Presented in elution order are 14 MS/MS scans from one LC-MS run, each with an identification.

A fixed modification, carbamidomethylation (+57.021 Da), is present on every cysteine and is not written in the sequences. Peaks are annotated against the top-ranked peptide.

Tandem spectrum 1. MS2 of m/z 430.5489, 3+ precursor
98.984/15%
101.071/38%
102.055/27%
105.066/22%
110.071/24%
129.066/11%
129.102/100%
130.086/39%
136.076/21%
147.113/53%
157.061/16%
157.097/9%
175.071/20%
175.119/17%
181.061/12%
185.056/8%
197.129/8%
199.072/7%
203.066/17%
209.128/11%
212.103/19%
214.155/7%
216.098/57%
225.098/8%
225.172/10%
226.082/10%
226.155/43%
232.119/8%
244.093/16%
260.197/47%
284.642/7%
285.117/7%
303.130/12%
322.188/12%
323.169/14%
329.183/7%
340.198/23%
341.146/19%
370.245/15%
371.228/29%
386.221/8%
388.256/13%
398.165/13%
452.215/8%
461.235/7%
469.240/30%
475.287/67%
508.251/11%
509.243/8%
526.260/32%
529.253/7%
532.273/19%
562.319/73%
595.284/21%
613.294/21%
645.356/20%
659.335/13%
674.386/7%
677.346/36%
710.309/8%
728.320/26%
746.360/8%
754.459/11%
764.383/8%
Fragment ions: 129.102 (y1-H2O) | 562.319 (y5) | 475.287 (y4) | 216.098 (internal-SQ) | 147.113 (y1) | 260.197 (y2) | 226.155 (b2) | 130.086 (y1-NH3) | 101.071 (imm. Q) | 677.346 (y6) | 526.260 (b5) | 469.240 (b4) | 371.228 (y3-NH3) | 102.055 (imm. E) | 728.320 (b7) | 340.198 (b3) | 105.066 (b2-NH3++) | 613.294 (b6) | 595.284 (b6-H2O) | 175.071 (internal-SS) | 212.103 (internal-PN) | 341.146 (internal-PNE) | 203.066 (internal-SD) | 244.093 (internal-NE) | 157.061 (internal-SS-H2O) | 370.245 (y3-H2O) | 323.169 (b3-NH3) | 659.335 (y6-H2O) | 388.256 (y3) | 398.165 (internal-PNEG) | 322.188 (b3-H2O) | 303.130 (internal-SSQ) | 508.251 (b5-H2O) | 209.128 (b2-NH3) | 226.082 (internal-NE-H2O) | 710.309 (b7-H2O) | 452.215 (b4-NH3) | 764.383 (y7) | 185.056 (internal-SD-H2O) | 746.360 (y7-H2O) | 329.183 (internal-SQL) | 285.117 (internal-SSQ-H2O)
Putative peptide: KPNEGSDSSQLK
Chance of being right: 99%
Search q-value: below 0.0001

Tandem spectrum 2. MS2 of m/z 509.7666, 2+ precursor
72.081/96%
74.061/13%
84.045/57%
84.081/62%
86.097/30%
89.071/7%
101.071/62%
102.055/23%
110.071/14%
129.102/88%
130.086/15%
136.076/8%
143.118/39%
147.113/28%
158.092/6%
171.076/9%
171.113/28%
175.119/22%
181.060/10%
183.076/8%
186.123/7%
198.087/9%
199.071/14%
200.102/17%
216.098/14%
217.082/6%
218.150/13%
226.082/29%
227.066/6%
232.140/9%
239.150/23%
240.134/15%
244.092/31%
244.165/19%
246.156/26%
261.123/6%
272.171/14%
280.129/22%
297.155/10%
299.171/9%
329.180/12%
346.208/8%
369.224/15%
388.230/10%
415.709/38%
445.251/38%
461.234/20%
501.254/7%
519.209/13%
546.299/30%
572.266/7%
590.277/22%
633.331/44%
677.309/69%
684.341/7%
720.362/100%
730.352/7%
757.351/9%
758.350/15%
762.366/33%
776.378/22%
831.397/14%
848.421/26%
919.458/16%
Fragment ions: 720.362 (y8) | 72.081 (imm. V) | 101.071 (imm. Q) | 84.045 (imm. Q-NH3) | 633.331 (y7) | 143.118 (a2) | 445.251 (y5) | 415.709 (y9-H2O++) | 546.299 (y6) | 171.113 (b2) | 848.421 (y9) | 175.119 (y1) | 919.458 (y10) | 831.397 (y9-NH3) | 216.098 (internal-TGG) | 74.061 (imm. T) | 388.230 (y4) | 198.087 (internal-TGG-H2O) | 232.140 (y2) | 299.171 (b3) | 501.254 (prec-NH3++) | 158.092 (y1-NH3)
Putative peptide: VAQSSTGGVGR
Chance of being right: 99%
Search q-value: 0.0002

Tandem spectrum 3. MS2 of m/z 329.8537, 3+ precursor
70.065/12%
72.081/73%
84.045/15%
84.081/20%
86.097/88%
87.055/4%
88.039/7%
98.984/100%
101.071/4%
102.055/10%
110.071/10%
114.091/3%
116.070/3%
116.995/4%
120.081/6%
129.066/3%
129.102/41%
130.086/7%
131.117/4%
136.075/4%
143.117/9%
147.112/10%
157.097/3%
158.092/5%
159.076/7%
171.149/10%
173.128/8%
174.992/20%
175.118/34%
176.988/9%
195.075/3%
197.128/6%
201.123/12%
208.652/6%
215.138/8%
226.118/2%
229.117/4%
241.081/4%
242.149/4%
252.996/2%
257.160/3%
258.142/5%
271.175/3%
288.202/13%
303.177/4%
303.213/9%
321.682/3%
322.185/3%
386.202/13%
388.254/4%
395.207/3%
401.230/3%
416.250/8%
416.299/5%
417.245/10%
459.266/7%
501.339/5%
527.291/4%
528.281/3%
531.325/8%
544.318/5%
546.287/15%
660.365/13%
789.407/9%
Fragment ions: 86.097 (imm. L/I) | 72.081 (imm. V) | 175.118 (y1) | 84.081 (imm. K-NH3) | 84.045 (imm. E-H2O) | 660.365 (y5) | 386.202 (y6-H2O++) | 102.055 (imm. E) | 171.149 (a2) | 789.407 (y6) | 303.213 (y2) | 531.325 (y4) | 88.039 (imm. D) | 208.652 (y3++) | 158.092 (y1-NH3) | 416.299 (y3) | 257.160 (y4-H2O++) | 321.682 (y5-H2O++) | 395.207 (y6++)
Putative peptide: VVEEDLKR
Chance of being right: 99%
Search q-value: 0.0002

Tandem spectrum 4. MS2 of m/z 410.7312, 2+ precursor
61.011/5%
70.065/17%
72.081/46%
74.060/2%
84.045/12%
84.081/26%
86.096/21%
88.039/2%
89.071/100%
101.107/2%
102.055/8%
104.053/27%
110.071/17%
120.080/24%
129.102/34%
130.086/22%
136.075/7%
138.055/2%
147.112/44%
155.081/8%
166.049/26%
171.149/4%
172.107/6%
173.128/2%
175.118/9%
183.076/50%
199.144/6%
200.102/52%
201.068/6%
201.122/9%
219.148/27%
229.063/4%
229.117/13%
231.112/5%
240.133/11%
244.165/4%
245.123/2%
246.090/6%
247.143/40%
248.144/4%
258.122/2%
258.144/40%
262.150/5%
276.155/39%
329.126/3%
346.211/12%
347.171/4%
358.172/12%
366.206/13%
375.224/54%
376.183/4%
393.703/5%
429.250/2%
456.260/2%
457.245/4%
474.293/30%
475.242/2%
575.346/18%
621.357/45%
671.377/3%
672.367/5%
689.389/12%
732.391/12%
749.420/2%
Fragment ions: 375.224 (y3) | 200.102 (b2) | 183.076 (b2-NH3) | 72.081 (imm. V) | 621.357 (y5) | 147.112 (y1) | 247.143 (internal-FV) | 258.144 (y2-H2O) | 276.155 (y2) | 129.102 (y1-H2O) | 474.293 (y4) | 219.148 (internal-FV-CO) | 84.081 (imm. K-NH3) | 120.080 (imm. F) | 130.086 (y1-NH3) | 366.206 (y6-H2O++) | 229.117 (internal-VE) | 346.211 (internal-FVV) | 732.391 (y6-NH3) | 84.045 (imm. E-H2O) | 201.122 (internal-VE-CO) | 102.055 (imm. E) | 172.107 (a2) | 199.144 (internal-VV) | 347.171 (b3) | 171.149 (internal-VV-CO) | 101.107 (imm. K) | 749.420 (y6)
Putative peptide: AQFVVEK
Chance of being right: 99%
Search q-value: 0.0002
Protein: PHB2 (MEDL_23661, A0A8S3RSP0)

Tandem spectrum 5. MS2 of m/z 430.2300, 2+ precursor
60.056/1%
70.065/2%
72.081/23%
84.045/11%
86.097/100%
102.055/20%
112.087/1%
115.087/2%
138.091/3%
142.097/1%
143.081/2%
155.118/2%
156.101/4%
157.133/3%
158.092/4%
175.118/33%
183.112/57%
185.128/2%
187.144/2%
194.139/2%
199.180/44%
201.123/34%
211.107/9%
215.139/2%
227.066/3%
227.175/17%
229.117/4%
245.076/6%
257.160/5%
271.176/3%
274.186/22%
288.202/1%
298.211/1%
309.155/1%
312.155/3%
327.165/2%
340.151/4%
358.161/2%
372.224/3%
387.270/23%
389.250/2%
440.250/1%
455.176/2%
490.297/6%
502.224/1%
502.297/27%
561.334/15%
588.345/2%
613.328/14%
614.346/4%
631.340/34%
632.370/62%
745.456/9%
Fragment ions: 86.097 (imm. L/I) | 631.340 (y5) | 201.123 (a2) | 175.118 (y1) | 502.297 (y4) | 72.081 (imm. V) | 387.270 (y3) | 274.186 (y2) | 102.055 (a1) | 613.328 (y5-H2O) | 84.045 (imm. E-H2O) | 211.107 (b2-H2O) | 245.076 (internal-ED) | 257.160 (y2-NH3) | 229.117 (b2) | 158.092 (y1-NH3) | 340.151 (b3-H2O) | 227.066 (internal-ED-H2O) | 358.161 (b3) | 455.176 (b4-H2O) | 112.087 (imm. R-NH3)
Putative peptide: EVEDIVR
Chance of being right: 99%
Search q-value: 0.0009
Likely co-fragmented peptide: LLAATTLR (2+, m/z 429.77): 227.175 (b2) | 288.202 (y2) | 298.211 (b3) | 389.250 (y3) | 490.297 (y4) | 561.334 (y5) | 632.370 (y6) | 745.456 (y7)

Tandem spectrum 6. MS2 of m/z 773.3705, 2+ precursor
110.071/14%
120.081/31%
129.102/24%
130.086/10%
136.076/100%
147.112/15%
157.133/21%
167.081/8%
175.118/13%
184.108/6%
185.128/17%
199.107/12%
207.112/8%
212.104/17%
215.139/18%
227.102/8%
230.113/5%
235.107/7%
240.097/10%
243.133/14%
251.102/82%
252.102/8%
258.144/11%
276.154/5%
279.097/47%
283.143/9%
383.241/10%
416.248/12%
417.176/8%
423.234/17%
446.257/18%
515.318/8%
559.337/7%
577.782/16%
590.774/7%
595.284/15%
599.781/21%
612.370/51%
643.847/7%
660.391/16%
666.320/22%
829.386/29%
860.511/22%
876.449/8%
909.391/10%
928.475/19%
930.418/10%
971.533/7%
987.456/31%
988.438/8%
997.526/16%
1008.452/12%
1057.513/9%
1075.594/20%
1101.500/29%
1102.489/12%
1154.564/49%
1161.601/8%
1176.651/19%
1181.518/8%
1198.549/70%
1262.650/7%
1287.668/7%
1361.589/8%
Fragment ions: 136.076 (imm. Y) | 1198.549 (y11) | 120.081 (imm. F) | 987.456 (y9) | 1101.500 (y10) | 829.386 (y7) | 666.320 (y6) | 157.133 (a2) | 599.781 (y11++) | 185.128 (b2) | 423.234 (y3) | 595.284 (y5) | 175.118 (y1) | 930.418 (y8) | 1181.518 (y11-NH3) | 590.774 (y11-H2O++)
Putative peptide: AIYPNGTYAGDTFR
Chance of being right: 99%
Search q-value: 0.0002
Protein: E3 ubiquitin-protein ligase CBL (MEDL_9539, A0A8S3QIL2)

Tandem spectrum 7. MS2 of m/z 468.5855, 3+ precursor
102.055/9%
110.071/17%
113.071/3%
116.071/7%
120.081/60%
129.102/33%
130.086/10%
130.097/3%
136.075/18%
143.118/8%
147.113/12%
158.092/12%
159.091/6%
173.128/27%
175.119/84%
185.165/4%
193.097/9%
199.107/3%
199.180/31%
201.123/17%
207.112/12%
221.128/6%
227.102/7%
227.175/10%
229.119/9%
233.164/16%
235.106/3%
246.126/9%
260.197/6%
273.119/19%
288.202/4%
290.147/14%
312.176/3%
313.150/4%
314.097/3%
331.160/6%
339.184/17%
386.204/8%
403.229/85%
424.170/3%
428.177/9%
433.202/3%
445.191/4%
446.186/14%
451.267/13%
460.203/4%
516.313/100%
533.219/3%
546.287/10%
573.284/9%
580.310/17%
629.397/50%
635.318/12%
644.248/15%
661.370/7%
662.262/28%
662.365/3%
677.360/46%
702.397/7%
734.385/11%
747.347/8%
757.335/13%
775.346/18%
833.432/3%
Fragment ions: 516.313 (y4) | 403.229 (y3) | 175.119 (y1) | 629.397 (y5) | 199.180 (internal-IL-CO) | 662.262 (b6) | 273.119 (y2-NH3) | 775.346 (b7) | 201.123 (internal-ID-CO) | 644.248 (b6-H2O) | 446.186 (b4) | 290.147 (y2) | 757.335 (b7-H2O) | 158.092 (y1-NH3) | 227.175 (internal-IL) | 428.177 (b4-H2O) | 229.119 (internal-ID) | 102.055 (imm. E) | 386.204 (y3-NH3) | 747.347 (a7) | 331.160 (b3) | 313.150 (b3-H2O) | 445.191 (internal-DSEI) | 460.203 (internal-KDSE) | 533.219 (b5)
Putative peptide: DSKDSEILIIDR
Chance of being right: 99%
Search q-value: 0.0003
Protein: Phosphatidylinositol-3-phosphatase SAC1 (MEDL_28240, A0A8S3S599)

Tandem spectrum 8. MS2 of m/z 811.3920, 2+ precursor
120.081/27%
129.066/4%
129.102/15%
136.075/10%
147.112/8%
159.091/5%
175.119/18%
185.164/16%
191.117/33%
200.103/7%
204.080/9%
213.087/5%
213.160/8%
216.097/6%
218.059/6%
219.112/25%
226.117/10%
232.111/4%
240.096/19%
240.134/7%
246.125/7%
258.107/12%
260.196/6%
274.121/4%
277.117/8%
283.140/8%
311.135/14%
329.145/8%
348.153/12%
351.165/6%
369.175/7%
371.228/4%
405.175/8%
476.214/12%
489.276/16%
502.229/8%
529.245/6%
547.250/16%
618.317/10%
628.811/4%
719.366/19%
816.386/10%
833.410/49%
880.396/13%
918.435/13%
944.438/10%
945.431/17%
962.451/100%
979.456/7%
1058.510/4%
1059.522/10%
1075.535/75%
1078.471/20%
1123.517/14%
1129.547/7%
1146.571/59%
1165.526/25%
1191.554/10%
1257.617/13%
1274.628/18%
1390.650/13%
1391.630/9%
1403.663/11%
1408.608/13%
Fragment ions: 962.451 (y8) | 1075.535 (y9) | 1146.571 (y10) | 833.410 (y7) | 191.117 (a2) | 120.081 (imm. F) | 219.112 (b2) | 240.096 (internal-EQ-H2O) | 719.366 (y6) | 1274.628 (y11) | 175.119 (y1) | 945.431 (y8-NH3) | 489.276 (y4) | 547.250 (b5) | 311.135 (internal-EQA-H2O) | 348.153 (b3) | 476.214 (b4) | 258.107 (internal-EQ) | 1403.663 (y12) | 816.386 (y7-NH3) | 618.317 (y5) | 944.438 (y8-H2O) | 329.145 (internal-EQA) | 405.175 (internal-FEQ) | 277.117 (internal-FE) | 200.103 (internal-QA) | 1129.547 (y10-NH3) | 216.097 (internal-NT) | 628.811 (y11-H2O++) | 1058.510 (y9-NH3)
Putative peptide: AFEQAIENTESNIR
Chance of being right: 99%
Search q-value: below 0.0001
Protein: Aminopeptidase Ey,Puromycin-sensitive aminopeptidase-like protein,Aminopeptidase N (MEDL_624, A0A8S3PQB5)

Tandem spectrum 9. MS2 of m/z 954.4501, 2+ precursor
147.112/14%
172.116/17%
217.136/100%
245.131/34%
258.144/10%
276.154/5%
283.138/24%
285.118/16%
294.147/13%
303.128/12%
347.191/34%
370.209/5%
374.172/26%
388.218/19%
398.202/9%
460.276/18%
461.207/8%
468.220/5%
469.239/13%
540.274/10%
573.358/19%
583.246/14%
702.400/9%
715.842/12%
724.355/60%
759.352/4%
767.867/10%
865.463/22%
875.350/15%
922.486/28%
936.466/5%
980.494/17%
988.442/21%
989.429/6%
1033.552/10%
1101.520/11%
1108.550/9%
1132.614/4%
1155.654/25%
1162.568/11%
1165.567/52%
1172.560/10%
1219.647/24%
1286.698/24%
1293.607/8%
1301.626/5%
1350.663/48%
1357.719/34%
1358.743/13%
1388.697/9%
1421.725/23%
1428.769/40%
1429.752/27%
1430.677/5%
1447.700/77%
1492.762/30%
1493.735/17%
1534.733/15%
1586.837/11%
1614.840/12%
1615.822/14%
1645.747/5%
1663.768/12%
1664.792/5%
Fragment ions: 217.136 (a2) | 1447.700 (y13) | 724.355 (y13++) | 1165.567 (y10) | 347.191 (y3) | 245.131 (b2) | 374.172 (b3) | 283.138 (internal-PGQ) | 865.463 (y7) | 573.358 (y5) | 460.276 (y4) | 980.494 (y8) | 1534.733 (y14) | 583.246 (internal-PGQGQD) | 147.112 (y1) | 1663.768 (y15) | 715.842 (y13-NH3++) | 767.867 (y14++) | 258.144 (y2-H2O) | 702.400 (y6) | 1108.550 (y9) | 461.207 (b4) | 468.220 (internal-PGQGQ) | 276.154 (y2) | 1430.677 (y13-NH3) | 759.352 (y14-NH3++)
Putative peptide: MIESPGQGQDYELLAEK
Chance of being right: 90%
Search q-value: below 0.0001
Likely co-fragmented peptide: SGTGIAAMSVMRPELIM(ox)K (2+, m/z 954.49): 294.147 (y2) | 303.128 (b4) | 1033.552 (y8) | 1132.614 (y9) | 1162.568 (b12) | 1219.647 (y10) | 1421.725 (y12) | 1492.762 (y13)

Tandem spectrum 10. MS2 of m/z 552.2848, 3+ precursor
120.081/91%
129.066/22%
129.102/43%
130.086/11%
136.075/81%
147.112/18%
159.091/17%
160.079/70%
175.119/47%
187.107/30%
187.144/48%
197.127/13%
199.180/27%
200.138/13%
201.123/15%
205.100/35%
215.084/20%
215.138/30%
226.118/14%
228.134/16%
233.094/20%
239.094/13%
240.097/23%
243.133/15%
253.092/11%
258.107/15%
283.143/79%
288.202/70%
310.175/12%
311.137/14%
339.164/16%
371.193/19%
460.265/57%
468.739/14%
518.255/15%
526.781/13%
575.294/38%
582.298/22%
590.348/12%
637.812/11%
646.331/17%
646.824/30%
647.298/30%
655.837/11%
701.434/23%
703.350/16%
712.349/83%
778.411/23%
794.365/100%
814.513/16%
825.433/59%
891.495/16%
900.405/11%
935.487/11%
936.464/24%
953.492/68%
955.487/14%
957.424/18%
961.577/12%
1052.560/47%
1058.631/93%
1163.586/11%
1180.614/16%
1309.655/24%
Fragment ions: 712.349 (y5) | 953.492 (y7) | 825.433 (y6) | 460.265 (y3) | 1052.560 (y8) | 175.119 (y1) | 575.294 (y4) | 205.100 (a2) | 646.824 (y10-NH3++) | 936.464 (y7-NH3) | 1309.655 (y10) | 582.298 (y9-NH3++) | 215.084 (b2-H2O) | 233.094 (b2) | 371.193 (internal-IEQ) | 646.331 (y10-H2O++) | 159.091 (imm. W) | 1180.614 (y9) | 468.739 (y7-NH3++) | 526.781 (y8++) | 935.487 (y7-H2O) | 1163.586 (y9-NH3)
Putative peptide: MTIEQVQLHDWVR
Chance of being right: 99%
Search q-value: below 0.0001
Protein: non-specific serine/threonine protein kinase (MEDL_32151, A0A8S3SA43)

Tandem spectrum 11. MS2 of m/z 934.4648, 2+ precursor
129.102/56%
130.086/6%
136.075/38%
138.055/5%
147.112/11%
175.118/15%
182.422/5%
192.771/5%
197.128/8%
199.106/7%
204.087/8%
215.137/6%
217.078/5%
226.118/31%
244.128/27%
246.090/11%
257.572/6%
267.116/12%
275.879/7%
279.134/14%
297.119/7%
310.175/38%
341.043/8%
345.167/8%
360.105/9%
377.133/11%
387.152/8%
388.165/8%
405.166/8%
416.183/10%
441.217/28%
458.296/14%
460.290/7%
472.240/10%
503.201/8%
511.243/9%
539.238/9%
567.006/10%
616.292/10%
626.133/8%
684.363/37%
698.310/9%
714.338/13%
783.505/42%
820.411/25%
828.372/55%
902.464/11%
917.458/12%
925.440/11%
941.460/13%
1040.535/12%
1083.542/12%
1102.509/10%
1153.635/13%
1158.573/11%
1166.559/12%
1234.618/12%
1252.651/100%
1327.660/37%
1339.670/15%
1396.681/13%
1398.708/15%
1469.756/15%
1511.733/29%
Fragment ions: 1252.651 (y10) | 129.102 (y1-H2O) | 828.372 (y6) | 136.075 (imm. Y) | 310.175 (y2) | 1511.733 (y13) | 441.217 (y3) | 244.128 (internal-DK) | 820.411 (y14++) | 1339.670 (y11) | 714.338 (y5) | 1396.681 (y12) | 941.460 (y7) | 1234.618 (y10-H2O) | 147.112 (y1) | 472.240 (b4) | 616.292 (b6) | 511.243 (b5-H2O) | 388.165 (internal-LNC) | 197.128 (internal-TL-H2O) | 199.106 (internal-PT) | 130.086 (y1-NH3) | 215.137 (internal-TL)
Putative peptide: IDKDGSPTLLNCLMYK
Chance of being right: 99%
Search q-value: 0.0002
Protein: Dolichyl-diphosphooligosaccharide--protein glycosyltransferase subunit STT3A (MEDL_68495, A0A8S3VH14)

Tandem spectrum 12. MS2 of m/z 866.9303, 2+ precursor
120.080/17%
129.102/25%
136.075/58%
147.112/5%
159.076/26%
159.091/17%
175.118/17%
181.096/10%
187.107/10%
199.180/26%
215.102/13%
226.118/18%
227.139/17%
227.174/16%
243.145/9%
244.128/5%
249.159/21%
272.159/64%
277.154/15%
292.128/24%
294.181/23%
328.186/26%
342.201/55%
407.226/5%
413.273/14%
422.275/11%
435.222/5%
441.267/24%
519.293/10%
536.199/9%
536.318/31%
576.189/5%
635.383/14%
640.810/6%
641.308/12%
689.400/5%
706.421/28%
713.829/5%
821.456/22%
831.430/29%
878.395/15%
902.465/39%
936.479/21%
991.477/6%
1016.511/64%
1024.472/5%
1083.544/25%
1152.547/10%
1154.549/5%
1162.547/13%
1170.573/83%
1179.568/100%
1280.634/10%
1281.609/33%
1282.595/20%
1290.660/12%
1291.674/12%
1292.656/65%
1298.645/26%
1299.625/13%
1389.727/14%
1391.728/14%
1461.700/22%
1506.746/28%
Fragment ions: 1170.573 (y10) | 272.159 (b3) | 136.075 (imm. Y) | 1281.609 (y11-NH3) | 536.318 (y4) | 706.421 (y6) | 1298.645 (y11) | 159.076 (b2) | 1083.544 (y9) | 129.102 (y1-H2O) | 292.128 (internal-YQ) | 294.181 (y2) | 821.456 (y7) | 1461.700 (y12) | 936.479 (y8) | 120.080 (imm. F) | 277.154 (y2-NH3) | 635.383 (y5) | 641.308 (y11-NH3++) | 422.275 (y3) | 1280.634 (y11-H2O) | 519.293 (y4-NH3) | 243.145 (internal-NK) | 640.810 (y11-H2O++) | 407.226 (a4) | 689.400 (y6-NH3) | 147.112 (y1) | 435.222 (b4)
Putative peptide: SALYQSFDDAVNKFK
Chance of being right: 99%
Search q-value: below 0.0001

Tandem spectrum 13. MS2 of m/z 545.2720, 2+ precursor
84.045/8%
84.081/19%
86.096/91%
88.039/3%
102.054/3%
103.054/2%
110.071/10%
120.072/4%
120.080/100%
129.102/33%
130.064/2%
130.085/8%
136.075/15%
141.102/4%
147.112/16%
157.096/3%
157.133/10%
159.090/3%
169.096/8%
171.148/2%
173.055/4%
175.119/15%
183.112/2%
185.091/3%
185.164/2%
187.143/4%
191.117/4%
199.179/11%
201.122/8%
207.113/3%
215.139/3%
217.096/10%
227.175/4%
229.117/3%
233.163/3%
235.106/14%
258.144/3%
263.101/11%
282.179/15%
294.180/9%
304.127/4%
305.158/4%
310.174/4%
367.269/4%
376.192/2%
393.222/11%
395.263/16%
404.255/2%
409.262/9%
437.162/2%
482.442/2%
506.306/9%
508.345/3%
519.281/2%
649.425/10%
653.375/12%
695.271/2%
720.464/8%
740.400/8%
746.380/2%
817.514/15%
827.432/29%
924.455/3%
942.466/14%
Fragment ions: 120.080 (imm. F) | 86.096 (imm. L/I) | 827.432 (y7) | 175.119 (y1) | 942.466 (y8) | 235.106 (a2) | 653.375 (y5) | 393.222 (y3) | 263.101 (b2) | 506.306 (y4) | 740.400 (y6) | 305.158 (y2-NH3) | 88.039 (imm. D) | 924.455 (y8-H2O) | 376.192 (y3-NH3) | 437.162 (b4)
Putative peptide: FDSSFIAFR
Chance of being right: 99%
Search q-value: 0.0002
Protein: SNX10_11 (MEDL_67539, A0A8S3VQ45)

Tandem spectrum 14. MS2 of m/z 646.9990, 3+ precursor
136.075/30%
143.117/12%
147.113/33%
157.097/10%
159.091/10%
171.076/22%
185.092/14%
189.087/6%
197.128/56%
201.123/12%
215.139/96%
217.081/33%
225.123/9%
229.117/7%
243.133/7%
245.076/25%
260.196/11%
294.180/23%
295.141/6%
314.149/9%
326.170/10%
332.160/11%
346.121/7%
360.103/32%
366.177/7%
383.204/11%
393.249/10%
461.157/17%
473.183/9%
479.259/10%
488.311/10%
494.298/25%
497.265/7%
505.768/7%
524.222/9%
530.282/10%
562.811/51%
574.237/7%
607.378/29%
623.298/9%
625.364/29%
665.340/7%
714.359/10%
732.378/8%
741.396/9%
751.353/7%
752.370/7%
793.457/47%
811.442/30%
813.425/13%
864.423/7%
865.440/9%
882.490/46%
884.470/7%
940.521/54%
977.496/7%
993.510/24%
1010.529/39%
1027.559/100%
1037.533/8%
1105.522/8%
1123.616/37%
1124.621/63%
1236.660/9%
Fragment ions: 215.139 (a2) | 882.490 (y7) | 1010.529 (y8) | 1123.616 (y9) | 147.113 (y1) | 360.103 (internal-DED) | 811.442 (y6) | 625.364 (y5) | 993.510 (y8-NH3) | 260.196 (y2) | 326.170 (b3-H2O) | 479.259 (internal-HEVL) | 488.311 (y4) | 159.091 (imm. W) | 865.440 (y7-NH3) | 225.123 (b2-H2O) | 524.222 (internal-AWHE) | 473.183 (internal-DEDL) | 732.378 (y12-NH3++) | 346.121 (internal-TDE) | 497.265 (y8-NH3++) | 243.133 (b2) | 366.177 (internal-HEV) | 505.768 (y8++)
Putative peptide: EITDEDLLQAWHEVLK
Chance of being right: 99%
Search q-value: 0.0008
Protein: RABGAP1 (MEDL_17912, A0A8S3R5P5)
Likely co-fragmented peptide: GIPSFWLTVFK (2+, m/z 647.86): 294.180 (y2) | 393.249 (y3) | 494.298 (y4) | 607.378 (y5) | 793.457 (y6) | 940.521 (y7) | 1027.559 (y8)

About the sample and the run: The sample is from Mytilus edulis. Experimental condition: material: digestive gland mitochondria; extract: phosphoprotein enrichment; treatment: hypoxia-reoxygenation (10 min anoxia, 15 min reoxygenation). The digest was prepared with trypsin. Acquired on Q Exactive.